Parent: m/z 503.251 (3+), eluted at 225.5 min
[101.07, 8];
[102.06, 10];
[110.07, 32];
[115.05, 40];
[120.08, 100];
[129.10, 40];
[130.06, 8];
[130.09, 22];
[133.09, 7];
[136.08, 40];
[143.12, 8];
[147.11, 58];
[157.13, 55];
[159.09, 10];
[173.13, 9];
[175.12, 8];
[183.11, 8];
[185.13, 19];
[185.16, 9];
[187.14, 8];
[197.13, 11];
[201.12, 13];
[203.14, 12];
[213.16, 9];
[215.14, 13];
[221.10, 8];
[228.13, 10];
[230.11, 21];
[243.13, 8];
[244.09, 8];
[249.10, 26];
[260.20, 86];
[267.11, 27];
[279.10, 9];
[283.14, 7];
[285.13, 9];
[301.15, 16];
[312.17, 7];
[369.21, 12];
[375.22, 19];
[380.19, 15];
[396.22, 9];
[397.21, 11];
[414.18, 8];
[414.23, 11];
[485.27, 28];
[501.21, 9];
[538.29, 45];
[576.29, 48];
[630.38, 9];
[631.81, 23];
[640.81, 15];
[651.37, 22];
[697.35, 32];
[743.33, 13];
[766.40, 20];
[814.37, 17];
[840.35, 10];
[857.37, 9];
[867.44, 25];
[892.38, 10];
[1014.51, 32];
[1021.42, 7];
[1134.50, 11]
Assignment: [+43.0058]-ALEHFTDLYDIK (confidence 0.99)
Modified residues: carbamylation on the N-terminus
Elemental formula: C69H102N16O22
From protein: Clathrin heavy chain 1 (CLTC, Q00610)
Protein positions: 626-637
Neutral mass: 1506.731 Da
Residues the ladder does not order: none
Ions assigned:
[101.07, 8] "none";
[102.06, 10] "immonium E";
[110.07, 32] "immonium H";
[115.05, 40] "b1";
[120.08, 100] "immonium F";
[129.10, 40] "y1-H2O";
[130.06, 8] "none";
[130.09, 22] "y1-NH3";
[133.09, 7] "none";
[136.08, 40] "immonium Y";
[143.12, 8] "none";
[147.11, 58] "y1";
[157.13, 55] "none";
[159.09, 10] "none";
[173.13, 9] "none";
[175.12, 8] "none";
[183.11, 8] "none";
[185.13, 19] "none";
[185.16, 9] "none";
[187.14, 8] "none";
[197.13, 11] "none";
[201.12, 13] "none";
[203.14, 12] "none";
[213.16, 9] "none";
[215.14, 13] "internal LE-CO";
[221.10, 8] "none";
[228.13, 10] "b2";
[230.11, 21] "none";
[243.13, 8] "internal LE";
[244.09, 8] "none";
[249.10, 26] "internal EH-H2O";
[260.20, 86] "y2";
[267.11, 27] "internal EH";
[279.10, 9] "internal YD";
[283.14, 7] "none";
[285.13, 9] "internal HF";
[301.15, 16] "none";
[312.17, 7] "none";
[369.21, 12] "none";
[375.22, 19] "y3";
[380.19, 15] "internal LEH";
[396.22, 9] "none";
[397.21, 11] "none";
[414.18, 8] "internal EHF";
[414.23, 11] "none";
[485.27, 28] "none";
[501.21, 9] "internal HFTD";
[538.29, 45] "y4";
[576.29, 48] "y9²⁺";
[630.38, 9] "none";
[631.81, 23] "y10-H2O²⁺";
[640.81, 15] "y10²⁺";
[651.37, 22] "y5";
[697.35, 32] "y11²⁺";
[743.33, 13] "none";
[766.40, 20] "y6";
[814.37, 17] "none";
[840.35, 10] "none";
[857.37, 9] "b7";
[867.44, 25] "y7";
[892.38, 10] "none";
[1014.51, 32] "y8";
[1021.42, 7] "none";
[1134.50, 11] "none"

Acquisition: Sample from Homo sapiens. Digested with trypsin. MS/MS fragmentation: HCD.